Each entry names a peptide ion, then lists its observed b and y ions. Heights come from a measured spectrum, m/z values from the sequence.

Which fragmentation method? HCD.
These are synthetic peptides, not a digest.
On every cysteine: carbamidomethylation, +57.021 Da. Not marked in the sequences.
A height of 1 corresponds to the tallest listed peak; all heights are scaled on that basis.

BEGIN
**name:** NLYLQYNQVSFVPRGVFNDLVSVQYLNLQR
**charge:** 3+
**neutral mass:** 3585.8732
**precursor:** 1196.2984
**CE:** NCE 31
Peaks
  175.119 0.250 y1+
  228.134 0.530 b2+
  303.178 0.060 y2+
  391.198 1.000 b3+
  416.262 0.050 y3+
  504.282 0.150 b4+
  530.305 0.090 y4+
  632.340 0.060 b5+
  643.389 0.070 y5+
  795.404 0.060 b6+
  806.452 0.130 y6+
  909.446 0.030 b7+
  934.510 0.150 y7+
  1033.579 0.070 y8+
  1037.505 0.040 b8+
  1059.576 0.380 y18++
  1109.111 0.100 y19++
  1120.611 0.360 y9+
  1136.573 0.020 b9+
  1182.645 0.060 y20++
  1219.679 0.100 y10+
  1226.161 0.300 y21++
  1275.695 0.150 y22++
  1332.763 0.260 y11+
  1339.724 0.080 y23++
  1396.746 0.190 y24++
  1447.790 0.030 y12+
  1469.742 0.060 b12+
  1478.277 0.140 y25++
  1542.307 0.080 y26++
  1561.833 0.030 y13+
  1598.849 0.070 y27++
  1680.380 0.030 y28++
  1708.902 0.020 y14+
END

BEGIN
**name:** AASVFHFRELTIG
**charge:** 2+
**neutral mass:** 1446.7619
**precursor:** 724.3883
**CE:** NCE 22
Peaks
  143.081 0.020 b2+
  189.123 0.060 y2+
  230.114 0.040 b3+
  290.171 0.060 y3+
  329.182 0.080 b4+
  476.250 0.050 b5+
  486.767 0.070 y8++
  523.264 0.040 b9++
  560.301 0.090 y9++
  579.806 0.290 b10++
  609.835 0.070 y10++
  613.309 0.130 b6+
  630.330 1.000 b11++
  653.351 0.210 y11++
  686.872 0.750 b12++
  688.399 0.090 y6+
  688.870 0.050 y12++
  760.378 0.050 b7+
  835.467 0.160 y7+
  916.479 0.020 b8+
  972.526 0.200 y8+
  1045.521 0.030 b9+
  1119.595 0.170 y9+
  1158.605 0.070 b10+
  1259.653 0.040 b11+
  1305.695 0.020 y11+
END

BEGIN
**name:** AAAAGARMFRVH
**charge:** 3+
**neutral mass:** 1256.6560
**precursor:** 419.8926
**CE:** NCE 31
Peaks
  143.081 0.230 b2+
  156.077 0.170 y1+
  214.119 0.060 b3+
  255.145 0.020 y2+
  411.246 0.010 y3+
  487.261 0.160 y8++
  522.780 0.370 y9++
  558.298 1.000 y10++
  593.817 0.390 y11++
  689.355 0.020 y5+
END

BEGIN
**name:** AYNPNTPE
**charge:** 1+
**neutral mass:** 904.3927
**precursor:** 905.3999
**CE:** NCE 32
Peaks
  235.108 0.260 b2+
  245.113 1.000 y2+
  346.161 0.270 y3+
  349.151 0.320 b3+
  446.203 0.170 b4+
  557.257 0.590 y5+
  661.294 0.260 b6+
END

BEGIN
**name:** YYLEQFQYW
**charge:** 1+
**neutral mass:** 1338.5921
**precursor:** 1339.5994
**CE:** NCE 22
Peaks
  327.134 0.040 b2+
  368.160 0.070 y2+
  440.218 0.030 b3+
  496.219 0.040 y3+
  569.261 0.060 b4+
  643.287 0.120 y4+
  697.319 0.230 b5+
  771.346 0.150 y5+
  844.388 0.400 b6+
  900.389 0.060 y6+
  972.446 0.700 b7+
  1013.473 0.090 y7+
  1135.510 1.000 b8+
END

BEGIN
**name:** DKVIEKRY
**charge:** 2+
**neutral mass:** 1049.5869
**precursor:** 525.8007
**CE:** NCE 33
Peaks
  244.129 0.340 b2+
  338.182 0.110 y2+
  343.198 0.290 b3+
  404.240 0.080 y6++
  466.277 0.240 y3+
  468.287 0.320 y7++
  595.320 0.350 y4+
  708.404 1.000 y5+
  807.472 0.830 y6+
END

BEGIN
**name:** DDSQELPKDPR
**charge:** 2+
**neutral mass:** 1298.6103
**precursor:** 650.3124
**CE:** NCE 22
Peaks
  272.172 1.000 y2+
  535.285 0.010 y9++
  575.194 0.020 b5+
  612.346 0.030 y5+
  688.278 0.030 b6+
  1028.453 0.790 b9+
END

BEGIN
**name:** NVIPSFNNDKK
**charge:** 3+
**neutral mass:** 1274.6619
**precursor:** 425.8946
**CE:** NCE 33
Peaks
  138.108 0.020 y2++
  147.113 0.220 y1+
  214.119 0.460 b2+
  275.208 0.370 y2+
  327.203 0.090 b3+
  383.198 0.030 y6++
  390.235 0.050 y3+
  426.714 0.080 y7++
  475.241 1.000 y8++
  504.278 0.080 y4+
  531.783 0.040 y9++
  618.321 0.160 y5+
  765.389 0.230 y6+
  852.421 0.490 y7+
  949.474 0.130 y8+
END

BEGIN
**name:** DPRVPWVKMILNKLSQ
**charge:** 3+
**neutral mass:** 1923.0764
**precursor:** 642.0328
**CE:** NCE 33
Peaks
  147.076 1.000 y1+
  234.108 0.846 y2+
  347.193 0.077 y3+
  376.198 0.115 b6++
  468.257 0.154 b4+
  473.773 0.038 y8++
  475.287 0.192 y4+
  489.780 0.077 b8++
  537.821 0.462 y9++
  587.355 0.038 y10++
  589.330 0.462 y5+
  611.842 0.077 b10++
  668.384 0.115 b11++
  702.414 0.692 y6+
  751.389 0.192 b6+
  815.499 0.462 y7+
  850.457 0.269 b7+
  946.539 0.346 y8+
  1074.634 0.154 y9+
END

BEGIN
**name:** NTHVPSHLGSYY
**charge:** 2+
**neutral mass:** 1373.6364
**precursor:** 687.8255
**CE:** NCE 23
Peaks
  182.081 0.030 y1+
  216.098 0.040 b2+
  345.145 0.110 y2+
  353.157 0.410 b3+
  387.188 0.060 b7++
  432.177 0.020 y3+
  443.730 0.060 b8++
  452.225 0.660 b4+
  472.241 0.090 b9++
  489.198 0.040 y4+
  515.757 0.220 b10++
  549.278 0.010 b5+
  580.280 0.610 y10++
  597.289 0.330 b11++
  602.282 0.100 y5+
  630.804 0.320 y11++
  636.310 0.030 b6+
  739.341 0.050 y6+
  773.369 0.090 b7+
  826.373 0.020 y7+
  886.453 0.100 b8+
  923.426 1.000 y8+
  943.474 0.030 b9+
  1022.494 0.230 y9+
  1030.506 0.040 b10+
  1159.553 0.080 y10+
  1193.570 0.010 b11+
END

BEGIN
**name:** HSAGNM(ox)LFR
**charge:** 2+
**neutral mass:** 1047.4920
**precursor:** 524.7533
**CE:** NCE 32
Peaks
  175.119 0.350 y1+
  225.098 1.000 b2+
  296.135 0.050 b3+
  307.621 0.033 b6++
  322.187 0.067 y2+
  353.157 0.017 b4+
  435.271 0.067 y3+
  467.200 0.050 b5+
  582.307 0.017 y4+
  614.235 0.050 b6+
  696.350 0.033 y5+
  727.319 0.050 b7+
  753.371 0.200 y6+
  824.408 0.583 y7+
  911.440 0.867 y8+
END

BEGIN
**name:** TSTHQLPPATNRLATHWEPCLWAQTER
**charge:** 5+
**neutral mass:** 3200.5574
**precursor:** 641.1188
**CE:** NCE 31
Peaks
  175.119 0.120 y1+
  189.087 0.030 b2+
  267.138 0.010 y4++
  278.130 0.030 b5++
  302.656 0.030 y5++
  304.162 0.060 y2+
  334.672 0.040 b6++
  383.198 0.050 b7++
  395.696 0.020 y6++
  405.209 0.270 y3+
  427.194 0.070 b4+
  533.268 0.510 y4+
  555.252 0.260 b5+
  576.304 0.030 b16+++
  580.779 0.140 y9++
  604.305 1.000 y5+
  638.331 0.050 b17+++
  668.336 0.370 b6+
  681.345 0.300 b18+++
  713.696 0.100 b19+++
  744.900 0.050 b14++
  765.389 0.040 b7+
  767.039 0.390 b20+++
  790.384 0.400 y6+
  804.734 0.090 b21+++
  813.066 0.130 y20+++
  845.417 0.150 y21+++
  863.953 0.120 b16++
  890.440 0.020 b23+++
  903.468 0.090 y7+
  956.992 0.050 b17++
  1021.514 0.220 b18++
  1063.499 0.030 y8+
  1160.552 0.190 y9+
  1289.594 0.030 y10+
END